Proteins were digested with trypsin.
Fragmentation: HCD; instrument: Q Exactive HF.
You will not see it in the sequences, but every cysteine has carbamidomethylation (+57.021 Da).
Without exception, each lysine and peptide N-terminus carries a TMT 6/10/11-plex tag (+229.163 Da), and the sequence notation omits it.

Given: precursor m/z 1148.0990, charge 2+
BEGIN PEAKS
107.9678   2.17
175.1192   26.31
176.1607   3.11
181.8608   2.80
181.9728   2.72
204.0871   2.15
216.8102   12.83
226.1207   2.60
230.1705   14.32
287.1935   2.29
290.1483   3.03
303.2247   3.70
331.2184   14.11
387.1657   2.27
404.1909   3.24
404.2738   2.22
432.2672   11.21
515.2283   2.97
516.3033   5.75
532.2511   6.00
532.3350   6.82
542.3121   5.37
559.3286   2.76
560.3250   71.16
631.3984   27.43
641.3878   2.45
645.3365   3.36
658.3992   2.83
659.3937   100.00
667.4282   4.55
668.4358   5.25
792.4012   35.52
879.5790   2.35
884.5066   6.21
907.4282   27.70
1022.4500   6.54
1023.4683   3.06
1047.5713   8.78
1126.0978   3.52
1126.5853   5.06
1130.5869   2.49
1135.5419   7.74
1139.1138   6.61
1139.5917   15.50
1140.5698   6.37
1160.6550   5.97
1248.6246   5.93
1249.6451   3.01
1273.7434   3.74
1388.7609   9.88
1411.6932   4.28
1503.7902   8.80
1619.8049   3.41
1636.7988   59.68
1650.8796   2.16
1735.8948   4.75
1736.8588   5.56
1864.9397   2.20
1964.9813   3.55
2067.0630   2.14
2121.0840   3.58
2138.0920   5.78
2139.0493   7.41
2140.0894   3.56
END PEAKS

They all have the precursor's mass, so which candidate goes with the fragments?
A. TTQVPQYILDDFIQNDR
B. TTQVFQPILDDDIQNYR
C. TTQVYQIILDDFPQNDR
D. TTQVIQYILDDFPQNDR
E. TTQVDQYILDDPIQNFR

A fits best. b and y ion matches: 25 for A, 9 for B, 12 for C, 12 for D and 9 for E.

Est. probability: 99%
Annotation:
y1 175.1192
internal PQ 226.1207
whole tag 230.1705
y2 290.1483
a1 303.2247
b1 331.2184
y3-17 387.1657
y3 404.1909
a2 404.2738
b2 432.2672
y4-17 515.2283
y4 532.2511
a3 532.3350
b3-18 542.3121
b3 560.3250
a4 631.3984
b4-18 641.3878
y5 645.3365
b4 659.3937
y6 792.4012
b6 884.5066
y7 907.4282
y8 1022.4500
b7 1047.5713
y9 1135.5419
prec-17(2+) 1139.5917
b8 1160.6550
y10 1248.6246
b9 1273.7434
b10 1388.7609
y11 1411.6932
b11 1503.7902
y13 1636.7988
b12 1650.8796
y16 1964.9813
b16 2121.0840